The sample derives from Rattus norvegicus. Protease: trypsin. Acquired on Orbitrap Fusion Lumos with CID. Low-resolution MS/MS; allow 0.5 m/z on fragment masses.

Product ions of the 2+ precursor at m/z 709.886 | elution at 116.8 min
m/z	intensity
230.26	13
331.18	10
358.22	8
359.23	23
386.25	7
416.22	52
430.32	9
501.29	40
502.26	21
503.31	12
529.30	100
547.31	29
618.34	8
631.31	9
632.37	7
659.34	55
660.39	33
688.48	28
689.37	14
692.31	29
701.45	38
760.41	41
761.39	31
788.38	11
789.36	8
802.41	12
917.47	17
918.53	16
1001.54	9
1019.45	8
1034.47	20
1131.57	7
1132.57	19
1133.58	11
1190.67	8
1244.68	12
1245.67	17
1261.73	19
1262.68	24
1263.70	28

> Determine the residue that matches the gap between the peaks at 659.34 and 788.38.
The gap is 129.04, which matches glutamate (E), residue mass 129.04.

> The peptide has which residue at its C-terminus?
R, that is, arginine.

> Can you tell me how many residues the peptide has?
Number of residues: 11.

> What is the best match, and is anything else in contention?
(+229.16)-GVGTDEETLIR
Est. probability: 99%
Competing matches: nothing close

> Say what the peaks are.
358.22 (a2) | 386.25 (b2) | 631.31 (y5) | 659.34 (b5) | 760.41 (y6) | 788.38 (b6) | 917.47 (b7) | 1131.57 (b9) | 1132.57 (y10) | 1133.58 (y10 isotope) | 1244.68 (b10)

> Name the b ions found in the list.
b2, b5, b6, b7, b9 and b10.

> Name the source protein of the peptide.
Annexin (Anxa13, D3ZHD1), residues 263 to 273; the same sequence is also encoded elsewhere (other genes: 1).